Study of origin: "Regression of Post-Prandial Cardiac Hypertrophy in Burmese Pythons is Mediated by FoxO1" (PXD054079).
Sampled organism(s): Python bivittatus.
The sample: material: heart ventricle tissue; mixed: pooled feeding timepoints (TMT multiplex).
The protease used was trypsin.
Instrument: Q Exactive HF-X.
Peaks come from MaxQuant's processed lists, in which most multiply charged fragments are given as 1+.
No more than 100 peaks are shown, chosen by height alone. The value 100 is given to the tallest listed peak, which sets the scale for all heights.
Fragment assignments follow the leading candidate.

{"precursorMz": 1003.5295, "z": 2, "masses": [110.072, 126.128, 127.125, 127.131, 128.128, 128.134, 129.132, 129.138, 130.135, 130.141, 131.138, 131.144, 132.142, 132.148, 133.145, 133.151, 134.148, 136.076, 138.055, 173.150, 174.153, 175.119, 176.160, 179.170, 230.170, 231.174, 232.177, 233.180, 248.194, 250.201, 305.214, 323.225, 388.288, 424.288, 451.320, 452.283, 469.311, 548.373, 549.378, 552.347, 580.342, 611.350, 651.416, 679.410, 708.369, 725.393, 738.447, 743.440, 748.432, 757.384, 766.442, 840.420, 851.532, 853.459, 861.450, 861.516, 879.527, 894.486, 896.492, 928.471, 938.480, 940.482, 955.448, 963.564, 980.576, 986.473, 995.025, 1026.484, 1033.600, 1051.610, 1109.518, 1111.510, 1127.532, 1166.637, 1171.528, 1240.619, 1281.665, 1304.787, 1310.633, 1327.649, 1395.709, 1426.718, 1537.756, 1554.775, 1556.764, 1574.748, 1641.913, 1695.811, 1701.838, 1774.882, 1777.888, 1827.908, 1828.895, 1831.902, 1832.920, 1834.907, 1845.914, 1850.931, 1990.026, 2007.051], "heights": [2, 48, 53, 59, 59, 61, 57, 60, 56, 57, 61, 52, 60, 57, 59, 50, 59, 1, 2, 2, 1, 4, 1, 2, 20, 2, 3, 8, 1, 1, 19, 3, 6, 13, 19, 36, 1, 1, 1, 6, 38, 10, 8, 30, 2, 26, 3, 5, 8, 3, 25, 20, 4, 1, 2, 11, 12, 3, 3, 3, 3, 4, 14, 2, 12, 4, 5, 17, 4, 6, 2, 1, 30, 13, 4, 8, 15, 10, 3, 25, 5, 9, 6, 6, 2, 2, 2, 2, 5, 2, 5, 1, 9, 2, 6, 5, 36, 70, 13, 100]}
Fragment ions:
451.320  y1+
611.350  y2+
725.393  y3+
840.420  y4+
955.448  y5+
1026.484  y6+
1127.532  y7+
1240.619  y8+
1327.649  y9+
1426.718  y10+
1554.775  y11+
452.283  b1+
580.342  b2+
679.410  b3+
766.442  b4+
879.527  b5+
980.576  b6+
1051.610  b7+
1166.637  b8+
1281.665  b9+
1395.709  b10+
708.369  y3-NH3+
1109.518  y7-H2O+
1310.633  y9-NH3+
748.432  b4-H2O+
861.516  b5-H2O+
1033.600  b7-H2O+
424.288  a1+
552.347  a2+
651.416  a3+
738.447  a4+
851.532  a5+
995.025  prec-NH3++
305.214  whole tag
126.128  tag reporter
127.125  tag reporter
127.131  tag reporter
128.128  tag reporter
128.134  tag reporter
129.132  tag reporter
129.138  tag reporter
130.135  tag reporter
130.141  tag reporter
131.138  tag reporter
131.144  tag reporter
132.142  tag reporter
132.148  tag reporter
133.145  tag reporter
133.151  tag reporter
134.148  tag reporter
Sequence: [TMTpro]-FQVSITADDNC[Carbamidomethyl]K[TMTpro] (99%)
Formula: C74[13C]14H142N18[15N]4O28S | Monoisotopic mass: 2005.0436 Da | Error: +0.4 ppm | Intensity explained: 78% | Bonds covered: 11 of 11 | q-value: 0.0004 | Protein's organism: Python bivittatus | Order taken from the database: none